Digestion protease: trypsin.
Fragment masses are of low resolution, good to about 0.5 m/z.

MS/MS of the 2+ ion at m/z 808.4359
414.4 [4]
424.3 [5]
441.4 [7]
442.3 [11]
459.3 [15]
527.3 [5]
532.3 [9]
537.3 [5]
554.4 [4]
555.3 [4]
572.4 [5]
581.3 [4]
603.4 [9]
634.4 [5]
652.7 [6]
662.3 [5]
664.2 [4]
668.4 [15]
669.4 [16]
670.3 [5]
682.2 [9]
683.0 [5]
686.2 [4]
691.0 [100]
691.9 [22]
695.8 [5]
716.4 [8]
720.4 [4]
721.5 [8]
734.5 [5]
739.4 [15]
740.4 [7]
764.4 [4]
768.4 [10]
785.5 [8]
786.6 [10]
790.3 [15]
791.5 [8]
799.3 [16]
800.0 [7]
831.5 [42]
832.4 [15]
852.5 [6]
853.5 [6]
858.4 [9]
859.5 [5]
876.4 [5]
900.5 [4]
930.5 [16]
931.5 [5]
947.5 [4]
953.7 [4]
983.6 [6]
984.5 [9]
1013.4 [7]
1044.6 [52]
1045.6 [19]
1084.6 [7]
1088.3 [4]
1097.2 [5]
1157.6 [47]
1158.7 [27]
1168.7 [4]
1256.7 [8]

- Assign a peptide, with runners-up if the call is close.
  SSANVINVDLANSALK
Confidence in the match: very high, 99%

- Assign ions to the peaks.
  532.3	y5
603.4	y6
716.4	y7
831.5	y8
930.5	y9
1044.6	y10
1157.6	y11
1256.7	y12
721.5	y14++
459.3	b5
572.4	b6
785.5	b8
900.5	b9
1084.6	b11
442.3	b5-NH3
554.4	b6-H2O
668.4	b7-H2O
669.4	b7-NH3
768.4	b8-NH3
799.3	precursor-H2O++
670.3	b7-NH3 13C
832.4	y8 13C
931.5	y9 13C
1045.6	y10 13C
1158.7	y11 13C

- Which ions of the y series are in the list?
  y5, y6, y7, y8, y9, y10, y11, y12 and y14.

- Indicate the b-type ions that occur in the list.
  b5, b6, b8, b9 and b11.

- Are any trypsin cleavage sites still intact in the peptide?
  No, none.